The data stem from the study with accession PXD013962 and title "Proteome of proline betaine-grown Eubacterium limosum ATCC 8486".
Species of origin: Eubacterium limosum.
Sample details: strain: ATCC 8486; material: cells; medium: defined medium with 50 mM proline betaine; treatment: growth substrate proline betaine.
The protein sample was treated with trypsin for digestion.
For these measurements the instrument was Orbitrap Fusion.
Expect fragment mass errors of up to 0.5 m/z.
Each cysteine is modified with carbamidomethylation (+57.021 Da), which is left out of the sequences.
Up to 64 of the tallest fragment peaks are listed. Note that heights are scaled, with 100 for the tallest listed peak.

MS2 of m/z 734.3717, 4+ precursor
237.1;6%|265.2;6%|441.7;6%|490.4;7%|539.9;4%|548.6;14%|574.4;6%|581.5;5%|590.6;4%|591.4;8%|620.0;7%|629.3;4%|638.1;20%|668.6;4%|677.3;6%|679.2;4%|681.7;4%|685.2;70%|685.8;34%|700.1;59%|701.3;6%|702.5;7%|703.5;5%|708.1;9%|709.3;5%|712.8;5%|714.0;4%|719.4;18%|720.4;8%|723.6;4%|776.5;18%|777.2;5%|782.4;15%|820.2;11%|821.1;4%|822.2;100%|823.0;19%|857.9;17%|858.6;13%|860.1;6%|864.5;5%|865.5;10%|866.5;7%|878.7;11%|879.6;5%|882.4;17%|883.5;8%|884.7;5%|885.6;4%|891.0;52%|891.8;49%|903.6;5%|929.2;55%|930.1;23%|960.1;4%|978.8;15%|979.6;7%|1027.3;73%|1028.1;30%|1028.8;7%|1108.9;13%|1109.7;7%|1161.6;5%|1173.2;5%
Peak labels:
m/z 822.2: y13++
m/z 1027.3: y17++
m/z 685.2: y17+++
m/z 929.2: y15++
m/z 891.0: y22+++
m/z 719.4: b6
m/z 857.9: y21+++
m/z 882.4: b7
m/z 978.8: y16++
m/z 782.4: y19+++
m/z 548.6: y13+++
m/z 1108.9: y18++
m/z 820.2: y20+++
m/z 878.7: y14++
m/z 865.5: b7-NH3
m/z 883.5: b7 isotope
m/z 720.4: b6 isotope
m/z 591.4: b5
m/z 866.5: b7-NH3 isotope
m/z 265.2: b2
m/z 237.1: a2
m/z 574.4: b5-NH3
m/z 864.5: b7-H2O
Rank 1: TYVNIQYPVTLPEYHFEQVSEHIK (99%)
Monoisotopic mass: 2933.4600 Da; Mass error: -0.8 ppm; Backbone bonds with an ion: 10 of 23; Taxon: Eubacterium limosum; Measured neutral mass: 2933.458 Da